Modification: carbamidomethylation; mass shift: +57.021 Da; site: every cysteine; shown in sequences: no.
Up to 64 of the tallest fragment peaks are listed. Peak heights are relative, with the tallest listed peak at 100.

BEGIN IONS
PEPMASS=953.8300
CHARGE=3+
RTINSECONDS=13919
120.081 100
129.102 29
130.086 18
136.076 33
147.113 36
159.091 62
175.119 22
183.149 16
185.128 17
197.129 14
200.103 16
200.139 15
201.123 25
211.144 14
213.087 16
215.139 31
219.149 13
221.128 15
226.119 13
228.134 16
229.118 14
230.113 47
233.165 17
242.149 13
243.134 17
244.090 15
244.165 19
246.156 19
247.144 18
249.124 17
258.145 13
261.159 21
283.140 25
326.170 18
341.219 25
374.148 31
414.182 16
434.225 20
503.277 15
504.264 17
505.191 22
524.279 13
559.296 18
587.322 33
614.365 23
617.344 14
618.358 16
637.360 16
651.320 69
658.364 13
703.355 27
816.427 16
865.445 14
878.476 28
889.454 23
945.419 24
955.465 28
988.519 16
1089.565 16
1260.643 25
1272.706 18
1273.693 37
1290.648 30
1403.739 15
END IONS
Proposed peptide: FLWGIVTPLATAFGTSSSSATLPLM(ox)M(ox)K
Confidence: 60%
Neutral mass: 2858.468 Da
Peak assignments: y1 147.113; y5 651.320; y5 2+ 326.170; y7 865.445; b2 261.159; b4 504.264; b5 617.344; y1-H2O 129.102; y1-NH3 130.086; y5-CH4SO 587.322; a2 233.165; imm F 120.081; imm W 159.091

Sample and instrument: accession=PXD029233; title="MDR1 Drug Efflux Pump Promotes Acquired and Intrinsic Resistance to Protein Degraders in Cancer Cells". The sample was sourced from Homo sapiens. Cells lysed in HEPES/4% SDS; LysC and trypsin digestion; C18 and PGC cleanup; label-free nanoLC on a 50 cm C18 column with a 305 min gradient; Q Exactive or Q Exactive Plus, top-15 data-dependent acquisition. Sample details: strain: SUM159; material: cancer cells; resistance: MZ1-resistant; extract: total proteome. Proteins were subjected to digestion with trypsin. Fragmentation technique: HCD.